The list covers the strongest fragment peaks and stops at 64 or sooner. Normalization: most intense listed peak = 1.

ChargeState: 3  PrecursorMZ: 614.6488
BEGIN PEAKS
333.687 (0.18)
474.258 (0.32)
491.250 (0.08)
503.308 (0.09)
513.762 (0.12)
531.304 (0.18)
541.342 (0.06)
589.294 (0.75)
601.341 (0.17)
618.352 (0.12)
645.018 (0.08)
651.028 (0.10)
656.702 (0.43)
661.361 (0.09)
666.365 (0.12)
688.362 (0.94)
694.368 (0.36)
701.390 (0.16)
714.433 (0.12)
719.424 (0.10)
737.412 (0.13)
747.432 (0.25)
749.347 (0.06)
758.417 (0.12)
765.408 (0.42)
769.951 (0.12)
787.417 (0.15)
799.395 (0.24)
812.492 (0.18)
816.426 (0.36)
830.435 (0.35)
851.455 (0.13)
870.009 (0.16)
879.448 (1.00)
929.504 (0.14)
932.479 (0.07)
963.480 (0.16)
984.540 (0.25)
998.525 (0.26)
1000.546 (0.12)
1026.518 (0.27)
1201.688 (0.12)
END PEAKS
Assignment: IRNFYANFQVDEIGR [99%]
PTMs: none | Molecular formula: C83H124N24O24 | Calculated monoisotopic mass: 1840.9220 Da | Precursor mass error: +1.4 ppm | Intensity explained: 55% | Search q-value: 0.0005 | Neutral mass: 1840.925 Da | Stretches of unproven order: I1-F4, D11-R15
Matched peaks:
503.308 → a4
513.762 → b8²⁺
531.304 → b4
589.294 → y5
688.362 → y6
694.368 → b5
737.412 → a6
765.408 → b6
799.395 → y7-NH3
816.426 → y7
851.455 → a7
879.448 → b7
998.525 → a8
1026.518 → b8

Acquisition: The sample was obtained from Arabidopsis thaliana. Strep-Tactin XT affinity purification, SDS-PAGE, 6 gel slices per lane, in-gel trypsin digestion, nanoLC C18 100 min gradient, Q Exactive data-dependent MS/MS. Sample conditions: material: rosette leaf, StrepTactin affinity eluate. Protease used: trypsin. For these measurements the instrument was Q Exactive.